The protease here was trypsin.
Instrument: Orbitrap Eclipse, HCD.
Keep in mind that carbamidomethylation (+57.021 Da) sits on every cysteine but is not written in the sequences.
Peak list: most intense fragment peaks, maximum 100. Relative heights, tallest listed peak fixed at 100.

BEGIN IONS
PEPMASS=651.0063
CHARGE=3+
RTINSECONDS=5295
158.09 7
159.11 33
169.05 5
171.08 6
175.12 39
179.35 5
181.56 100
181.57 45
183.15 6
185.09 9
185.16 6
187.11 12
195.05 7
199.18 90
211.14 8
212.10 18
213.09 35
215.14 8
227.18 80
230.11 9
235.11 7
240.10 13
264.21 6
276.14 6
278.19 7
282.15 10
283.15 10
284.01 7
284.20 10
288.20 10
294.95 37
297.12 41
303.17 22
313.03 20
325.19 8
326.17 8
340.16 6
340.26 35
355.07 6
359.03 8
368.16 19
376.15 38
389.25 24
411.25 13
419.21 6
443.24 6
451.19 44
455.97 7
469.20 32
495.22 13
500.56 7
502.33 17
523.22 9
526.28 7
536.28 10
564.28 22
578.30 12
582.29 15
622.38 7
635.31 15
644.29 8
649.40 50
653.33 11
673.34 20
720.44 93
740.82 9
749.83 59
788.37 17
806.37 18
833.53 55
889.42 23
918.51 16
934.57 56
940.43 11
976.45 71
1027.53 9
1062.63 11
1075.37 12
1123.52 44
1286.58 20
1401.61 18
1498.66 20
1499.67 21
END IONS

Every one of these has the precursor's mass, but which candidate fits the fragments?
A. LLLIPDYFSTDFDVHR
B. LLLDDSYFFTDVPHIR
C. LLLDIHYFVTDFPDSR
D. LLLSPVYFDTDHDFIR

A. Matched b and y ions stand at 15 for A, 5 for B, 4 for C and 5 for D.

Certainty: confident, 99%
Annotated peaks: 158.09 y1-NH3; 175.12 y1; 199.18 a2; 227.18 b2; 326.17 int(IPD); 340.26 b3; 376.15 int(PDY); 411.25 y3; 523.22 int(PDYF); 526.28 y4; 673.34 y5; 740.82 y12-H2O++; 749.83 y12++; 788.37 y6; 806.37 y13++; 889.42 y7; 976.45 y8; 1123.52 y9; 1286.58 y10; 1401.61 y11; 1498.66 y12; 1499.67 y12 13C